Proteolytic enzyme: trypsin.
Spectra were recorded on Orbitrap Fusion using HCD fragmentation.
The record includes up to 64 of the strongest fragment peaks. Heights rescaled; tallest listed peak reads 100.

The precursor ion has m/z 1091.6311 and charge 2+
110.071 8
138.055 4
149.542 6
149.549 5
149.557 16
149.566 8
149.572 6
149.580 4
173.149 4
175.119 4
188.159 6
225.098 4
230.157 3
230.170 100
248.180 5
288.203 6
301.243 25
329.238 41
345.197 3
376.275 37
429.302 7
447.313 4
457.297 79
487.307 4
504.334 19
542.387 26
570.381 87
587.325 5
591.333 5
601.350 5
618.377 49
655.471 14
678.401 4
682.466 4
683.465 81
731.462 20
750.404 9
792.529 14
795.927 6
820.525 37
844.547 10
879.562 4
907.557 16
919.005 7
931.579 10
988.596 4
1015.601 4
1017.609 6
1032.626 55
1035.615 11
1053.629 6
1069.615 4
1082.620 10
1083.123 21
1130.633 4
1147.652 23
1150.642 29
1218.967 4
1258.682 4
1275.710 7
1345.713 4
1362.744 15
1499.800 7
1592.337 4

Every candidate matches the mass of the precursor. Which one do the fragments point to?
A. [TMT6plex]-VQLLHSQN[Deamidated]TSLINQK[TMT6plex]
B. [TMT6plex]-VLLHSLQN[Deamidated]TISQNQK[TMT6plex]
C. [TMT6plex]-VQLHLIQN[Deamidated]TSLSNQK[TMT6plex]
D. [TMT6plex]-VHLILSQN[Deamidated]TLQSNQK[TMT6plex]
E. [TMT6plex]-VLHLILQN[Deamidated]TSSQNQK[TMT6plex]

A
Number of matched b and y ions: 20 for A, 4 for B, 8 for C, 4 for D and 4 for E.

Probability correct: 0.99
Peaks accounted for: H immonium at 110.071, internal HS at 225.098, whole tag at 230.170, a1 at 301.243, b1 at 329.238, y1 at 376.275, a2 at 429.302, b2 at 457.297, y2-NH3 at 487.307, y2 at 504.334, a3 at 542.387, b3 at 570.381, y3-NH3 at 601.350, y3 at 618.377, a4 at 655.471, b4 at 683.465, y4 at 731.462, y11²⁺ at 750.404, a5 at 792.529, b5 at 820.525, y5 at 844.547, a6 at 879.562, b6 at 907.557, y14-NH3²⁺ at 919.005, y6 at 931.579, y7-NH3 at 1015.601, b7-H2O at 1017.609, y7 at 1032.626, b7 at 1035.615, precursor-H2O²⁺ at 1082.620, precursor-NH3²⁺ at 1083.123, y8-NH3 at 1130.633, y8 at 1147.652, b8 at 1150.642, y9-NH3 at 1258.682, y9 at 1275.710, y10-NH3 at 1345.713, y10 at 1362.744, y11 at 1499.800